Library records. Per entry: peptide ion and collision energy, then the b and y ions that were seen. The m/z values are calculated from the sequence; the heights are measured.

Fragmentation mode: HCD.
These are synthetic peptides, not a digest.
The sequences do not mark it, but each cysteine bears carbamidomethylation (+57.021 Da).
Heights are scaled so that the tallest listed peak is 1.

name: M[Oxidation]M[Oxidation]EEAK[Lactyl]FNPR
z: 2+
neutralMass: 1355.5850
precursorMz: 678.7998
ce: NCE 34
ions:
  175.119: 0.691  # y1
  272.172: 0.513  # y2
  295.078: 0.329  # b2
  386.215: 0.355  # y3
  533.283: 0.598  # y4
  553.163: 0.164  # b4
  733.399: 0.461  # y5
  804.436: 0.847  # y6
  933.479: 0.837  # y7
  1062.521: 1.000  # y8

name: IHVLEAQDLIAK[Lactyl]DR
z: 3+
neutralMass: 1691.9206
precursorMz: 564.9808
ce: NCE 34
ions:
  175.119: 0.169  # y1
  245.635: 0.009  # y3(2+)
  251.150: 0.179  # b2
  281.153: 0.034  # y4(2+)
  290.146: 0.066  # y2
  296.676: 0.013  # b5(2+)
  332.195: 0.026  # b6(2+)
  337.695: 0.032  # y5(2+)
  350.219: 0.273  # b3
  396.224: 0.019  # b7(2+)
  453.738: 0.039  # b8(2+)
  463.303: 0.114  # b4
  490.262: 0.237  # y3
  551.299: 0.013  # y9(2+)
  561.299: 1.000  # y4
  592.345: 0.242  # b5
  663.382: 0.188  # b6
  674.383: 0.715  # y5
  702.398: 0.007  # b12(2+)
  787.467: 0.132  # y6
  791.441: 0.059  # b7
  902.494: 0.166  # y7
  906.468: 0.477  # b8
  1019.552: 0.124  # b9
  1132.636: 0.005  # b10

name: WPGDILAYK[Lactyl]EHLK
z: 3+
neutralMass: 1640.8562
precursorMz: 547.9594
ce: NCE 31
ions:
  147.113: 0.623  # y1
  260.197: 0.426  # y2
  363.711: 0.102  # y5(2+)
  397.256: 0.295  # y3
  445.243: 0.161  # y6(2+)
  456.188: 0.030  # b4
  480.761: 0.329  # y7(2+)
  526.298: 0.375  # y4
  537.303: 0.186  # y8(2+)
  569.272: 0.343  # b5
  593.845: 0.086  # y9(2+)
  651.359: 0.032  # y10(2+)
  682.356: 0.143  # b6
  691.841: 0.110  # b11(2+)
  726.414: 0.608  # y5
  728.396: 0.498  # y12(2+)
  889.478: 0.816  # y6
  960.515: 1.000  # y7
  1073.599: 0.277  # y8
  1245.615: 0.010  # b10
  1358.731: 0.060  # y11

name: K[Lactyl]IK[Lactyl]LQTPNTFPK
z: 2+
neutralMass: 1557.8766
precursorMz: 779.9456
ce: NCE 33
ions:
  147.113: 0.198  # y1
  244.166: 0.612  # y2
  314.207: 0.662  # b2
  391.234: 0.159  # y3
  492.282: 0.061  # y4
  514.324: 0.854  # b3
  606.325: 0.036  # y5
  623.346: 0.051  # y10(2+)
  627.408: 0.087  # b4
  703.377: 0.825  # y6
  755.466: 0.049  # b5
  804.425: 0.458  # y7
  856.514: 0.069  # b6
  932.484: 0.465  # y8
  1045.568: 0.745  # y9
  1245.684: 1.000  # y10
  1358.768: 0.097  # y11

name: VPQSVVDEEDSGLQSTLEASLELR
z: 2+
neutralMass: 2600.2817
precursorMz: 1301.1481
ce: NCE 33
ions:
  175.119: 0.626  # y1
  197.128: 0.358  # b2
  288.203: 0.511  # y2
  325.187: 0.338  # b3
  412.219: 1.000  # b4
  511.287: 0.727  # b5
  530.330: 0.283  # y4
  610.356: 0.197  # b6
  617.362: 0.438  # y5
  688.399: 0.865  # y6
  725.383: 0.384  # b7
  817.441: 0.521  # y7
  1031.573: 0.228  # y9
  1118.605: 0.507  # y10
  1246.664: 0.396  # y11
  1416.769: 0.372  # y13
  1503.801: 0.379  # y14
  1618.828: 0.424  # y15

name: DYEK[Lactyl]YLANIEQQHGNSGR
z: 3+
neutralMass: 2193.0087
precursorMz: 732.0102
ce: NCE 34
ions:
  175.119: 0.816  # y1
  232.140: 0.073  # y2
  279.098: 0.469  # b2
  314.152: 0.037  # y6(2+)
  319.172: 0.070  # y3
  408.140: 0.193  # b3
  433.215: 0.169  # y4
  442.210: 0.062  # y8(2+)
  490.237: 0.678  # y5
  506.731: 0.123  # y9(2+)
  563.273: 0.276  # y10(2+)
  608.256: 0.247  # b4
  620.295: 0.458  # y11(2+)
  627.296: 0.718  # y6
  655.813: 1.000  # y12(2+)
  656.309: 0.419  # b10(2+)
  712.355: 0.616  # y13(2+)
  755.354: 0.514  # y7
  771.320: 0.050  # b5
  793.887: 0.579  # y14(2+)
  883.413: 0.532  # y8
  884.404: 0.262  # b6
  893.945: 0.154  # y15(2+)
  1012.456: 0.988  # y9
  1125.540: 0.274  # y10
  1239.583: 0.328  # y11
  1310.620: 0.449  # y12
  1311.610: 0.216  # b10
  1423.704: 0.154  # y13

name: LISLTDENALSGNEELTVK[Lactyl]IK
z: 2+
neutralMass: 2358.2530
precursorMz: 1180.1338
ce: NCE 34
ions:
  147.113: 0.103  # y1
  227.175: 0.438  # b2
  260.197: 0.204  # y2
  314.207: 0.465  # b3
  427.292: 0.053  # b4
  460.313: 1.000  # y3
  528.339: 0.043  # b5
  559.381: 0.374  # y4
  660.429: 0.441  # y5
  773.513: 0.218  # y6
  902.556: 0.172  # y7
  957.489: 0.179  # b9
  1031.598: 0.142  # y8
  1145.641: 0.105  # y9
  1202.663: 0.413  # y10
  1289.695: 0.787  # y11
  1402.779: 0.406  # y12
  1473.816: 0.179  # y13
  1587.859: 0.174  # y14
  1716.901: 0.071  # y15
  1831.928: 0.056  # y16

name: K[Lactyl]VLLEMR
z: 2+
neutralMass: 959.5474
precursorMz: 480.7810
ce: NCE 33
ions:
  175.119: 0.509  # y1
  300.192: 0.163  # b2
  306.159: 0.248  # y2
  413.276: 0.069  # b3
  435.202: 0.113  # y3
  548.286: 0.246  # y4
  661.370: 1.000  # y5
  760.439: 0.321  # y6

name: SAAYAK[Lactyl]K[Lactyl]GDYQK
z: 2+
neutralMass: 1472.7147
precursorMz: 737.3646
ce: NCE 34
ions:
  147.113: 0.150  # y1
  159.076: 0.765  # b2
  230.114: 0.758  # b3
  275.171: 0.120  # y2
  393.177: 0.106  # b4
  438.235: 0.300  # y3
  461.237: 0.015  # b8(2+)
  464.214: 0.081  # b5
  505.761: 0.107  # y7(2+)
  541.280: 0.057  # y8(2+)
  553.262: 0.167  # y4
  610.283: 0.787  # y5
  622.812: 0.039  # y9(2+)
  664.330: 0.023  # b6
  810.399: 0.861  # y6
  1010.515: 0.727  # y7
  1036.495: 0.011  # b9
  1081.552: 1.000  # y8
  1244.616: 0.376  # y9
  1315.653: 0.169  # y10

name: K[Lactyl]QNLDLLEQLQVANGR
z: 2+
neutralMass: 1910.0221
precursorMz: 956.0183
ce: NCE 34
ions:
  175.119: 0.720  # y1
  232.140: 0.206  # y2
  329.182: 0.917  # b2
  346.183: 0.258  # y3
  417.220: 0.656  # y4
  443.225: 0.603  # b3
  516.289: 0.331  # y5
  556.309: 0.262  # b4
  644.347: 0.348  # y6
  671.336: 0.189  # b5
  757.432: 0.255  # y7
  784.420: 0.083  # b6
  885.490: 0.550  # y8
  1014.533: 1.000  # y9
  1026.547: 0.080  # b8
  1127.617: 0.742  # y10
  1240.701: 0.637  # y11
  1355.728: 0.836  # y12
  1468.812: 0.271  # y13
  1582.855: 0.535  # y14

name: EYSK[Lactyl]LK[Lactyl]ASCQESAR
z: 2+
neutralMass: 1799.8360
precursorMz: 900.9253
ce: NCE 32
ions:
  175.119: 0.732  # y1
  246.156: 0.300  # y2
  293.113: 0.629  # b2
  333.188: 1.000  # y3
  380.145: 0.184  # b3
  462.231: 0.602  # y4
  580.261: 0.597  # b4
  590.289: 0.324  # y5
  693.345: 0.401  # b5
  734.835: 0.043  # b11(2+)
  750.320: 0.024  # y6
  893.461: 0.124  # b6
  964.499: 0.097  # b7
  1221.589: 0.008  # y10
  1421.705: 0.010  # y11

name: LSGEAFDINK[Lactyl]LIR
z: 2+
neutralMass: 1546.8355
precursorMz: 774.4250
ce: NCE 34
ions:
  175.119: 0.318  # y1
  201.123: 0.152  # b2
  258.145: 0.070  # b3
  288.203: 0.116  # y2
  387.187: 0.071  # b4
  401.287: 0.135  # y3
  458.225: 0.022  # b5
  601.403: 0.122  # y4
  605.293: 0.013  # b6
  715.446: 0.417  # y5
  720.320: 0.034  # b7
  828.530: 0.527  # y6
  943.557: 0.862  # y7
  1090.625: 1.000  # y8
  1161.663: 0.707  # y9
  1290.705: 0.102  # y10
  1347.727: 0.298  # y11
  1434.759: 0.205  # y12

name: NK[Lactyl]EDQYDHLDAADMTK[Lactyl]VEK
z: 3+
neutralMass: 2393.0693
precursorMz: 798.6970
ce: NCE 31
ions:
  147.113: 0.419  # y1
  276.155: 0.361  # y2
  315.166: 1.000  # b2
  344.151: 0.008  # b5(2+)
  375.224: 0.454  # y3
  444.209: 0.299  # b3
  551.725: 0.149  # b8(2+)
  559.236: 0.138  # b4
  575.340: 0.184  # y4
  665.781: 0.024  # b10(2+)
  676.388: 0.153  # y5
  687.294: 0.023  # b5
  701.299: 0.013  # b11(2+)
  715.353: 0.114  # y12(2+)
  772.867: 0.222  # y13(2+)
  794.332: 0.048  # b13(2+)
  807.428: 0.278  # y6
  850.358: 0.012  # b6
  854.398: 0.115  # y14(2+)
  918.428: 0.135  # y15(2+)
  922.455: 0.333  # y7
  965.385: 0.006  # b7
  975.941: 0.437  # y16(2+)
  993.492: 0.223  # y8
  1040.462: 0.868  # y17(2+)
  1064.529: 0.245  # y9
  1140.521: 0.045  # y18(2+)
  1179.556: 0.451  # y10
  1215.528: 0.040  # b9
  1292.640: 0.269  # y11
  1401.592: 0.028  # b11
  1429.699: 0.036  # y12
  1472.629: 0.004  # b12
  1544.726: 0.063  # y13